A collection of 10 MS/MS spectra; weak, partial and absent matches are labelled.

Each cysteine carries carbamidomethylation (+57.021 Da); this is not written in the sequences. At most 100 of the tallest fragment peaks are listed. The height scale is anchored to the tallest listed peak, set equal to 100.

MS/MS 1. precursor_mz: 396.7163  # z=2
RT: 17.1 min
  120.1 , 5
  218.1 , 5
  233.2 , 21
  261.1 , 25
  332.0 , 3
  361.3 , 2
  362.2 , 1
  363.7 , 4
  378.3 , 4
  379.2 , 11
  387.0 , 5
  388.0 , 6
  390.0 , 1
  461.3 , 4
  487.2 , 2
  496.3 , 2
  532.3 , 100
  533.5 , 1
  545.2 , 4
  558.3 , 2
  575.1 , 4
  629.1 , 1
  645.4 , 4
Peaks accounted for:
332.0	y3 +ANK
532.3	y5 +EA
461.3	b4
233.2	a2
261.1	y2 or b2
120.1	Imm-F
533.5	y5 isotope
Best candidate: LFEAANK
Posterior probability: 0.70
Next best: FLANEAK [0.15]
Different peptides fit this precursor.

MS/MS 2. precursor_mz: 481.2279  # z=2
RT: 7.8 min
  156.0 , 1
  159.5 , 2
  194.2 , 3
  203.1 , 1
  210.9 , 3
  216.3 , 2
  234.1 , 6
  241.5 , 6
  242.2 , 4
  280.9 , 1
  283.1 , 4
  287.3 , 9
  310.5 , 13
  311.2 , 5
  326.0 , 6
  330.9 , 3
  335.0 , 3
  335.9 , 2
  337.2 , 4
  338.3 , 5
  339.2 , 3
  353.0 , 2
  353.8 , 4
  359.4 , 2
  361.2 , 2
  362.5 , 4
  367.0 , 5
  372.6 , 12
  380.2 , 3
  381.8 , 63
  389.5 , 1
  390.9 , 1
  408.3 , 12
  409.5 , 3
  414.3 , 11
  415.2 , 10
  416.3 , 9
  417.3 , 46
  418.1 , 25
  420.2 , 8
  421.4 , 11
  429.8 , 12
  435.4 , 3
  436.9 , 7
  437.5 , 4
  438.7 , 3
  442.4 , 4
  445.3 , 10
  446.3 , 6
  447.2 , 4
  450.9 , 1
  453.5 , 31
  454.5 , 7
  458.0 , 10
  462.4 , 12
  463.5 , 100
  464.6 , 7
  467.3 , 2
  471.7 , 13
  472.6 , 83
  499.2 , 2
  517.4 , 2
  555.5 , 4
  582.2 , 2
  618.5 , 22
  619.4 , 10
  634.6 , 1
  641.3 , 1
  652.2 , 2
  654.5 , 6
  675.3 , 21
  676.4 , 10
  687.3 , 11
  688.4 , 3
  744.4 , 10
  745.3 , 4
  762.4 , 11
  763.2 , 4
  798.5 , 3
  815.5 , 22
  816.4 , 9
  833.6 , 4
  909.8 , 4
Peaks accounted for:
618.5	y5
675.3	y6 +G
762.4	y7 +S
381.8	y7^2+
833.6	y8 +A
417.3	y8^2+
287.3	b4
815.5	b9
744.4	y7-H2O
798.5	b9-NH3
408.3	b9^2+ or y8-H2O^2+
472.6	p-H2O^2+
619.4	y5 isotope
676.4	y6 isotope
745.3	y7-H2O isotope
763.2	y7 isotope
816.4	b9 isotope
Best candidate: GAASGHGNYK
Posterior probability: 0.98

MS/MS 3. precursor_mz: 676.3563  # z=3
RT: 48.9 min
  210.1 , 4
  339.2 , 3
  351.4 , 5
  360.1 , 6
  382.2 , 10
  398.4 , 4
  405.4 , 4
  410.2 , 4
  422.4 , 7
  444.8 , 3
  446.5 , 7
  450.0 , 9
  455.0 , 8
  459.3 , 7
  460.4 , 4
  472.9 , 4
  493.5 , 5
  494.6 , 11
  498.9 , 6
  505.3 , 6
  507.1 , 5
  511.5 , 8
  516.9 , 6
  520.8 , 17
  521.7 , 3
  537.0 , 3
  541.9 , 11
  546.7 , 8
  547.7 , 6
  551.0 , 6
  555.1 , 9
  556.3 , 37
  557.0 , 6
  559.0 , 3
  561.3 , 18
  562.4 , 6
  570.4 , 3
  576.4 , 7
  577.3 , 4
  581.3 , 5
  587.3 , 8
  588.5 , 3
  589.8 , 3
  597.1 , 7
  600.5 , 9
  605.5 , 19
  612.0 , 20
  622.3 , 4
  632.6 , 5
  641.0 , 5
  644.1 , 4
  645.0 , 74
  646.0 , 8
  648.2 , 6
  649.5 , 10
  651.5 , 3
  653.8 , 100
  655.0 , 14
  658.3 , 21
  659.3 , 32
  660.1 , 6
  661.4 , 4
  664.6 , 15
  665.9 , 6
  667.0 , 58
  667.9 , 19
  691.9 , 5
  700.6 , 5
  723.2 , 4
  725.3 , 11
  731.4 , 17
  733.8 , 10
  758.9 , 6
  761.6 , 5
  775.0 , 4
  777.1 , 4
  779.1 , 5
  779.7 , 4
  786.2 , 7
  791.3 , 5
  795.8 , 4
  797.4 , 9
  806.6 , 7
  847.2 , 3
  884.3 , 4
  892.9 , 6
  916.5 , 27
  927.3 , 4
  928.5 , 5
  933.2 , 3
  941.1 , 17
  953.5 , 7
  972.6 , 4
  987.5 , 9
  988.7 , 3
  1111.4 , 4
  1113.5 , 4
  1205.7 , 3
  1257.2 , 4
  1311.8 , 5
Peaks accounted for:
561.3	y4
731.4	y6 +GL
916.5	y8 +GQ
987.5	y9 +A
494.6	y9^2+
651.5	y12^2+ +SNI
758.9	y14^2+ +TN
511.5	b6
520.8	b11^2+
1111.4	b12 +A
556.3	b12^2+
733.8	b16^2+
941.1	b19^2+ +DWL
541.9	y10-H2O^2+
562.4	y4 isotope
988.7	y9 isotope
Best candidate: VGSPAVTNSNIAGQGLDWLK
Posterior probability: 0.90

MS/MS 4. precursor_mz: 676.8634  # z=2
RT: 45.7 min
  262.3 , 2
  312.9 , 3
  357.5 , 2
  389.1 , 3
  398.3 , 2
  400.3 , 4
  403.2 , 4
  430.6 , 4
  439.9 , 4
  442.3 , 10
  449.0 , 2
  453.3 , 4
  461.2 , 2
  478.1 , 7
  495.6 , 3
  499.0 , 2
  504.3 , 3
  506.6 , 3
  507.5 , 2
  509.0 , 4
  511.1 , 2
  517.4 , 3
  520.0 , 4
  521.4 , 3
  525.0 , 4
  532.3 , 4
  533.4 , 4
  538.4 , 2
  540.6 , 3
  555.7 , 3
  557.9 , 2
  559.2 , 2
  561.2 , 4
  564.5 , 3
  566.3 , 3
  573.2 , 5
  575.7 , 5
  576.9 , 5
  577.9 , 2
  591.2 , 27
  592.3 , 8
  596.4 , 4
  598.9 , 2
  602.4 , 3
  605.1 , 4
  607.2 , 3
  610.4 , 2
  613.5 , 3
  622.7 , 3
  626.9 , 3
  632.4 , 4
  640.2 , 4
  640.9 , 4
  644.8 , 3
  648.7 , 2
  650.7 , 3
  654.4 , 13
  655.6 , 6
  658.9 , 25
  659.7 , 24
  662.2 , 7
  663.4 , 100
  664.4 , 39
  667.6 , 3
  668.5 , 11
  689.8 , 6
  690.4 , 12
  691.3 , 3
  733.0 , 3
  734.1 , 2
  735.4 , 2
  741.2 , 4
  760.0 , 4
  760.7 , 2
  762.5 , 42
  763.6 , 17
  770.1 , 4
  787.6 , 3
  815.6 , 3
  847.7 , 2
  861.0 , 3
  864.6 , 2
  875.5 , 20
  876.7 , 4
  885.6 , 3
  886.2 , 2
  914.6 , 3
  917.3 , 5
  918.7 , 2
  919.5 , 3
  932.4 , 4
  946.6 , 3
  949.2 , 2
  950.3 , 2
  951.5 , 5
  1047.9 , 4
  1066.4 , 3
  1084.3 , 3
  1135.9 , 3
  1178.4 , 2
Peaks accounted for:
403.2	y3 +DIR
566.3	y4 +Y
663.4	y5 +P
762.5	y6 +V
875.5	y7 +L
946.6	y8 +A
591.2	b6
690.4	b7 +V
389.1	b4-H2O
592.3	b6 isotope
664.4	y5 isotope
691.3	b7 isotope
763.6	y6 isotope
876.7	y7 isotope
Best candidate: AFSTALVPYDIR
Posterior probability: 0.99

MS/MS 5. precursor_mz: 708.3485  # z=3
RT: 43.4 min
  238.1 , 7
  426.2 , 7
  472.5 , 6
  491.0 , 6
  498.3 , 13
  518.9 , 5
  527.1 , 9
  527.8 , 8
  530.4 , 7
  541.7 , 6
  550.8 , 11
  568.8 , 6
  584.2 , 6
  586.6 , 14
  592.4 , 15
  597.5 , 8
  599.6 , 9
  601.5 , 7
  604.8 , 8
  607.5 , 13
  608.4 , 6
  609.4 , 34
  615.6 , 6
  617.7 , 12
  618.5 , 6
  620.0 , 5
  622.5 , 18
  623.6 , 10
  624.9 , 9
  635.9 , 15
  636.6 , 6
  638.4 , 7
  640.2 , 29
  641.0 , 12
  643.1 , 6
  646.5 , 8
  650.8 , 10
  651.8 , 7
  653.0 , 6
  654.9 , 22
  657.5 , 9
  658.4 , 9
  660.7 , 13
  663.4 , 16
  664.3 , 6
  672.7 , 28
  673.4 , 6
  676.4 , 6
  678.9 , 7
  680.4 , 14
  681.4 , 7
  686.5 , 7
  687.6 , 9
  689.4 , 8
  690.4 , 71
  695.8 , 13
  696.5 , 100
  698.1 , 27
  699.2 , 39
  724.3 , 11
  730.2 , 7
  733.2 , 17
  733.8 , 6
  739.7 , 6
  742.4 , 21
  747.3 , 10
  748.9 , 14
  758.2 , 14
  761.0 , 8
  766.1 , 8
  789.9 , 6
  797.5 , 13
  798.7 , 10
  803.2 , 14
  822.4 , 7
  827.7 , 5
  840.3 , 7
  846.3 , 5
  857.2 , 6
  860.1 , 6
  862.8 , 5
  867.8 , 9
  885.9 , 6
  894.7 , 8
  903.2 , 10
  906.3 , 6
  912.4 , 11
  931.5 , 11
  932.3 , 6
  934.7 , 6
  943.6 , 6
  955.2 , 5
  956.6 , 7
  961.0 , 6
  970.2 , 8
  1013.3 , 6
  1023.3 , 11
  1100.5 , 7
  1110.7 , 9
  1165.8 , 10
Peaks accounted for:
609.4	y6
696.5	y7 +S
797.5	y8 +T
912.4	y9 +D
1013.3	y10 +T
1100.5	y11 +S
550.8	y11^2+
660.7	y13^2+ +GY
742.4	y14^2+ +Y
798.7	y15^2+ +I
426.2	b4
640.2	b6 +TI
803.2	b7 +Y
1110.7	b10 +GYS
758.2	b14^2+
867.8	b16^2+ +GY
654.9	b12-H2O^2+
748.9	b14-H2O^2+
Best candidate: IAQLTIYGYSTDTSGYAGNK
Posterior probability: 0.99

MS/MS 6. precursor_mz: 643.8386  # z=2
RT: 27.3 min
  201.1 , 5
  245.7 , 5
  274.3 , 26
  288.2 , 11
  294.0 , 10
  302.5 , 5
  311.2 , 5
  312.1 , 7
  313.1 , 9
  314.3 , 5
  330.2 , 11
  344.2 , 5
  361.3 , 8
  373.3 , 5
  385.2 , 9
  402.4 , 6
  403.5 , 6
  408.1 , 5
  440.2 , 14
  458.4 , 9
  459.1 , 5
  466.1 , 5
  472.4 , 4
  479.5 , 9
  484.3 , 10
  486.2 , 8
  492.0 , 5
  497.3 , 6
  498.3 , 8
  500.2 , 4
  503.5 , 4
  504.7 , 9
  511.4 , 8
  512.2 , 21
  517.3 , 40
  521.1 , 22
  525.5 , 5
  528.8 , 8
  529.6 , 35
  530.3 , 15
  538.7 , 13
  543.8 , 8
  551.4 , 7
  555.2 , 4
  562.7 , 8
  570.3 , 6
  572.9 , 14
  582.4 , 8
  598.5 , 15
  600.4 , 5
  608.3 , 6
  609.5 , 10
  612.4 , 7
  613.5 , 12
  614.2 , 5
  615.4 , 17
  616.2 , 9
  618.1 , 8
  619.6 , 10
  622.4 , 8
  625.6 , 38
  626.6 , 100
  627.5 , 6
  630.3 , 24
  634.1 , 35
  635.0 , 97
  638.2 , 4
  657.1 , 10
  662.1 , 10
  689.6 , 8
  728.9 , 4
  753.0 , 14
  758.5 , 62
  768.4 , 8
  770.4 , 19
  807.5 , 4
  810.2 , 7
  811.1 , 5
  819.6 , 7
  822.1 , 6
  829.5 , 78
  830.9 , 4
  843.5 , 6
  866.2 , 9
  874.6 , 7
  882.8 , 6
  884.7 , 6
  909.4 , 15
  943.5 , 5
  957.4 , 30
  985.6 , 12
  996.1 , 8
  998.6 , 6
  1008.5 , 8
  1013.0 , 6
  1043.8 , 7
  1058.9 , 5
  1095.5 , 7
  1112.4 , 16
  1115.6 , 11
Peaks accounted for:
274.3	y2 +VR
517.3	y4 +NE
630.3	y5 +I
758.5	y6 +Q
829.5	y7 +A
957.4	y8 +Q
479.5	y8^2+
330.2	b3 +DLT
458.4	b4 +Q
770.4	b7 +AQI
385.2	y3-H2O
500.2	y4-NH3
612.4	y5-H2O
312.1	b3-H2O
440.2	b4-H2O
511.4	b5-H2O
512.2	b5-NH3
1095.5	b10-NH3
201.1	a2
529.6	y9^2+ or b5
635.0	p-H2O^2+
Best candidate: DLTQAQINEVR
Posterior probability: 0.99

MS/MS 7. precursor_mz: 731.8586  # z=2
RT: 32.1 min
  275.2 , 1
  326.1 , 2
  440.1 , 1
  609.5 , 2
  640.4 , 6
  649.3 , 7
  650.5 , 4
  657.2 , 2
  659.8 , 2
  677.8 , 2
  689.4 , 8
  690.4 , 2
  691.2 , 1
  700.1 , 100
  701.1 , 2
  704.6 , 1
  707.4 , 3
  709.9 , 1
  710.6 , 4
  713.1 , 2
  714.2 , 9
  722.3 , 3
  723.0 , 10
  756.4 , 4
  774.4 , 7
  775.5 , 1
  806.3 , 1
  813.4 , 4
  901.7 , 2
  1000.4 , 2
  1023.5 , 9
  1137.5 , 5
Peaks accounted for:
689.4	y6
774.4	b6
756.4	b6-H2O
723.0	p-H2O^2+
690.4	y6 isotope
775.5	b6 isotope
Best candidate: [Gln->pyro-Glu]-QFM[Oxidation]RPDQATLTR
Posterior probability: 0.60

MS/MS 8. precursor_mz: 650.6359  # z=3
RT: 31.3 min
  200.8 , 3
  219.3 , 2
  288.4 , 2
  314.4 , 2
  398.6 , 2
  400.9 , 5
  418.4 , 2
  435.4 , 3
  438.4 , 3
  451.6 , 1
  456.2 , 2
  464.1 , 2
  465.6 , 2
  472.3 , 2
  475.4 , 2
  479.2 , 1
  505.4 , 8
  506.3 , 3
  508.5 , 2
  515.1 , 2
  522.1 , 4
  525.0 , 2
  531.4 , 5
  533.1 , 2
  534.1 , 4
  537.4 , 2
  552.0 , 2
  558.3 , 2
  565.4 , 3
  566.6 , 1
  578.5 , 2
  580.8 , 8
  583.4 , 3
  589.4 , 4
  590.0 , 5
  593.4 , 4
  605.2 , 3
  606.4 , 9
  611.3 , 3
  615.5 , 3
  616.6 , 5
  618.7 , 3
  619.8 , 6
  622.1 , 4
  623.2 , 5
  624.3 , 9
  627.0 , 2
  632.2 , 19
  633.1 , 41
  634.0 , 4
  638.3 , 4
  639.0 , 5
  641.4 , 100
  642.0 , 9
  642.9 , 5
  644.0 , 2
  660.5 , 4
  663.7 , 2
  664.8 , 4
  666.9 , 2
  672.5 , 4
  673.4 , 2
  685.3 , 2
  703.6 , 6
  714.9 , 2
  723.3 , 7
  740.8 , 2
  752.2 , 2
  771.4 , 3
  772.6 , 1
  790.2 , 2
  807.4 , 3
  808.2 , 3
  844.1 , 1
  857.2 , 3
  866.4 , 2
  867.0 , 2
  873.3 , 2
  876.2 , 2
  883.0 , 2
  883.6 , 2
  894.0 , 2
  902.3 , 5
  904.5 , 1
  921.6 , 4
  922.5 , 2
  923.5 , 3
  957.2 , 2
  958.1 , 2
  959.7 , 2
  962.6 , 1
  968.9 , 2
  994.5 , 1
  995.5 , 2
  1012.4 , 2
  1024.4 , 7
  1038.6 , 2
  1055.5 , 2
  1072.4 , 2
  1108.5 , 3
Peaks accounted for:
505.4	y4
606.4	y5 +T
921.6	y8 +DSL
583.4	b6-H2O
506.3	y4 isotope
922.5	y8 isotope
Best candidate: AEAESITAGAGADSLTDDQK
Posterior probability: 0.90

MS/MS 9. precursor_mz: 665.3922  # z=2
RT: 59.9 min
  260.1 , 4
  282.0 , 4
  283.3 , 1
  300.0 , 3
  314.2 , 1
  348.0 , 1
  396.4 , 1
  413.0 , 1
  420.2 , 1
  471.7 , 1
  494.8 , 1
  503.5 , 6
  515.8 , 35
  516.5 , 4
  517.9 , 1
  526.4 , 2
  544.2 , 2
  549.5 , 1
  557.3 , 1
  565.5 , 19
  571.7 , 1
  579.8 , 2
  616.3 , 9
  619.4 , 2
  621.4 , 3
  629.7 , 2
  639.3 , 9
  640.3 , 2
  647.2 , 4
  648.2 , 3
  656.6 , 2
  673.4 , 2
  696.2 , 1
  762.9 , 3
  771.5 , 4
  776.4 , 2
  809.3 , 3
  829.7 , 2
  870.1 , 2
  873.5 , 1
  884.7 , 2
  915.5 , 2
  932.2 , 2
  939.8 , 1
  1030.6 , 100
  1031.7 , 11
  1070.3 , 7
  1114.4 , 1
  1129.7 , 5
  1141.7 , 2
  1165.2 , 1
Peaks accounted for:
260.1	y2 +LK
503.5	y5 +GAD
616.3	y6 +L
1030.6	y10
515.8	y10^2+
1129.7	y11 +V
565.5	y11^2+
282.0	b3-H2O
639.3	b6-H2O
809.3	b8-H2O
640.3	b6-H2O isotope
1031.7	y10 isotope
Best candidate: LSVPFLGLGADLK
Posterior probability: 0.99

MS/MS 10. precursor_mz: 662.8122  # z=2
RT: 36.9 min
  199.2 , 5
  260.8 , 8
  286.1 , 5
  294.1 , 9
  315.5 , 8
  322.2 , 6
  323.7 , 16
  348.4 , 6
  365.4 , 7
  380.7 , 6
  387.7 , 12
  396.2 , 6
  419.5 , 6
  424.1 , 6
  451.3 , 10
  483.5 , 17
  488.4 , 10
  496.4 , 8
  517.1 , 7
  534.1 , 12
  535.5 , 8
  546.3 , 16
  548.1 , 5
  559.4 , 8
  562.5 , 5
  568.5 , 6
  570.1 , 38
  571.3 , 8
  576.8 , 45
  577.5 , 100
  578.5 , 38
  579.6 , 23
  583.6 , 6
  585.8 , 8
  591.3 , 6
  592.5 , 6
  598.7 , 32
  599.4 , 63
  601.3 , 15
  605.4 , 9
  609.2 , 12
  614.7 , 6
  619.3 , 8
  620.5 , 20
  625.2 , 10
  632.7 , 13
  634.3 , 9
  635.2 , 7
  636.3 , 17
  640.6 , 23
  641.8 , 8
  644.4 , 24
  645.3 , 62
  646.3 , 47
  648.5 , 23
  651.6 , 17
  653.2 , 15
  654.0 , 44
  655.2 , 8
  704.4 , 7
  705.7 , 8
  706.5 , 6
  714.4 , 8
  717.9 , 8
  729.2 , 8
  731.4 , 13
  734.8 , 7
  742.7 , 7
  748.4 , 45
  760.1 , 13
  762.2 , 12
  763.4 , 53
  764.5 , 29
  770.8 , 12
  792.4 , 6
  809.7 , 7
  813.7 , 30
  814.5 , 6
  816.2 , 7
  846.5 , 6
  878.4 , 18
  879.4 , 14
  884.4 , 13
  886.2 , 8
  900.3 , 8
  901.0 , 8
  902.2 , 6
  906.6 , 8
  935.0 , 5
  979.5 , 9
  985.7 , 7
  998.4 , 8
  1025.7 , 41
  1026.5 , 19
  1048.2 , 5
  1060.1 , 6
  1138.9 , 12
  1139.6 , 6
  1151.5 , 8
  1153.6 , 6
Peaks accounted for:
534.1	y4
748.4	y6 +VD
577.5	b5
731.4	y6-NH3
559.4	b5-H2O
654.0	p-H2O^2+
578.5	b5 isotope
Best candidate: MRMASVDDLMR
Posterior probability: 0.80

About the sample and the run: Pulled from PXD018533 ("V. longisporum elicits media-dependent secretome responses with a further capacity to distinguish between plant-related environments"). The sample was obtained from Verticillium longisporum. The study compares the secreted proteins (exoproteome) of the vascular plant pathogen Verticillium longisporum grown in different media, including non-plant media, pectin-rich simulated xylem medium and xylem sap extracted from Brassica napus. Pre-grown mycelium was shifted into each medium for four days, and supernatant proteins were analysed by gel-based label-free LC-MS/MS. Sample conditions: strain: Vl43; material: culture supernatant (exoproteome); medium: simulated xylem medium; time: 4 days in test medium after 4 days pre-culture. For digestion, trypsin was used. Spectra were acquired by CID fragmentation; the instrument was LTQ Orbitrap Velos. Fragment tolerance: 0.5 m/z.